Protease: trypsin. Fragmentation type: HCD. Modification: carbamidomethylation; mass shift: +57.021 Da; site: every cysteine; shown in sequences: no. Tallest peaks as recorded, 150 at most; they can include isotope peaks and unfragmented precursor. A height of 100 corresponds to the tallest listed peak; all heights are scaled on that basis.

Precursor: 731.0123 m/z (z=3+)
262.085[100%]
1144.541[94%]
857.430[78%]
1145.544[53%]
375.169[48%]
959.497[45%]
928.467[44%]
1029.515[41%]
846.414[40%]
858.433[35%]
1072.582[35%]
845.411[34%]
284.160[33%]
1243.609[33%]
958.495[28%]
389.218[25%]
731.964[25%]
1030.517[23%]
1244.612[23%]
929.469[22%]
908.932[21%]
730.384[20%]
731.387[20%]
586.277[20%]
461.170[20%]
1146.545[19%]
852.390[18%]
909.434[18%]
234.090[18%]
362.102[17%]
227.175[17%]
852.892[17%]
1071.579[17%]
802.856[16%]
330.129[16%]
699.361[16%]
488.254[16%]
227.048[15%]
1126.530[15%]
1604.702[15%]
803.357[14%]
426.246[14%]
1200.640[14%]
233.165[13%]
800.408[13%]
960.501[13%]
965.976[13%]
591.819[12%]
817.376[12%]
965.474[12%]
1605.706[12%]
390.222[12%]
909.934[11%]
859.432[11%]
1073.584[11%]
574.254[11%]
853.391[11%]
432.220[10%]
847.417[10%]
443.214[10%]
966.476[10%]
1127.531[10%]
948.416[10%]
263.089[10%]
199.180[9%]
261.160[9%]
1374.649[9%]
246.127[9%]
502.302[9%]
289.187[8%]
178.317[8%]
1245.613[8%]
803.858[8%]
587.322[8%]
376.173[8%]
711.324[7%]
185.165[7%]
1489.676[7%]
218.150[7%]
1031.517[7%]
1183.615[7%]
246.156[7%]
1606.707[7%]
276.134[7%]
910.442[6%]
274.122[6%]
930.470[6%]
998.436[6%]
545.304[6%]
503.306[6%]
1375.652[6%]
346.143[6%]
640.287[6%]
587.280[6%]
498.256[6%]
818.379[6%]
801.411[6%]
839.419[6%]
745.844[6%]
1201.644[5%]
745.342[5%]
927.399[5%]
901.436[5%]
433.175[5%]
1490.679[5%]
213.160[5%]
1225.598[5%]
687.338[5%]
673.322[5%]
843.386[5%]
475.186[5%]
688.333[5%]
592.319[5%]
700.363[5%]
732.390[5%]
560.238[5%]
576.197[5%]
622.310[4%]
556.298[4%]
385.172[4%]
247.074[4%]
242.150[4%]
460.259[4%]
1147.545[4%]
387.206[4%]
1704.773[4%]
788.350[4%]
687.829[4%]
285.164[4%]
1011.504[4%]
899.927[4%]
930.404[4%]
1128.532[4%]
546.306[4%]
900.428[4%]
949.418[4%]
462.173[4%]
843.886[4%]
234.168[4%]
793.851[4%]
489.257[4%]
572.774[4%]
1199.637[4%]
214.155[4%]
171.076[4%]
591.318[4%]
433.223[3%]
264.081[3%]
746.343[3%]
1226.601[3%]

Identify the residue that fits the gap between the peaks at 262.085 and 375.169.
Observed difference: 113.084. Matching residue: leucine or isoleucine (L/I). Residue mass: 113.084.

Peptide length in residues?
It has 20 residues.

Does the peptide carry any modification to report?
Nope.

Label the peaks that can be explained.
185.165 [internal LV-CO], 199.180 [internal IL-CO], 213.160 [internal LV], 218.150 [y2], 227.175 [internal IL], 234.090 [a2], 246.127 [internal CI-CO], 247.074 [internal DM], 262.085 [b2], 263.089 [b2 13C], 274.122 [internal CI], 289.187 [y3], 330.129 [internal VDD], 346.143 [internal DMV], 362.102 [internal DDM], 375.169 [b3], 376.173 [b3 13C], 387.206 [internal CIL], 426.246 [y4], 443.214 [internal LVDD], 460.259 [a4], 461.170 [internal VDDM], 462.173 [internal VDDM 13C], 488.254 [b4], 489.257 [b4 13C], 572.774 [y11^2], 586.277 [y5], 587.280 [y5 13C], 587.322 [b5], 622.310 [y12^2], 687.829 [y13^2], 688.333 [y13^2 13C], 699.361 [y6], 700.363 [y6 13C], 745.342 [y14^2], 745.844 [y14^2 13C], 746.343 [y14^2 13C2], 793.851 [y15-H2O^2], 800.408 [y7], 801.411 [y7 13C], 802.856 [y15^2], 803.357 [y15^2 13C], 803.858 [y15^2 13C2], 817.376 [b7], 818.379 [b7 13C], 839.419 [y8-H2O], 843.386 [y16-H2O^2], 843.886 [y16-H2O^2 13C], 852.390 [y16^2], 852.892 [y16^2 13C], 853.391 [y16^2 13C2], 857.430 [y8], 858.433 [y8 13C], 859.432 [y8 13C2], 899.927 [y17-H2O^2], 900.428 [y17-H2O^2 13C], 908.932 [y17^2], 909.434 [y17^2 13C], 909.934 [y17^2 13C2], 910.442 [y17^2 13C3], 928.467 [y9], 929.469 [y9 13C], 930.404 [b8-H2O], 930.470 [y9 13C2], 948.416 [b8], 949.418 [b8 13C], 965.474 [y18^2], 965.976 [y18^2 13C], 966.476 [y18^2 13C2], 1011.504 [y10-H2O], 1029.515 [y10], 1030.517 [y10 13C], 1031.517 [y10 13C2], 1126.530 [y11-H2O], 1127.531 [y11-H2O 13C], 1128.532 [y11-H2O 13C2], 1144.541 [y11], 1145.544 [y11 13C], 1146.545 [y11 13C2], 1147.545 [y11 13C3], 1225.598 [y12-H2O], 1226.601 [y12-H2O 13C], 1243.609 [y12], 1244.612 [y12 13C], 1245.613 [y12 13C2], 1374.649 [y13], 1375.652 [y13 13C], 1489.676 [y14], 1490.679 [y14 13C], 1604.702 [y15], 1605.706 [y15 13C], 1606.707 [y15 13C2]

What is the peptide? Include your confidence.
TCILVDDMVDTAGTLCHAAK
Match confidence: 0.99
Looks chimeric with: LFQLLDGQLGEAR (2+, m/z 730.40): 246.156 [y2], 261.160 [b2], 389.218 [b3], 432.220 [y4], 502.302 [b4], 545.304 [y5], 730.384 [y7], 845.411 [y8], 958.495 [y9], 1071.579 [y10], 1199.637 [y11]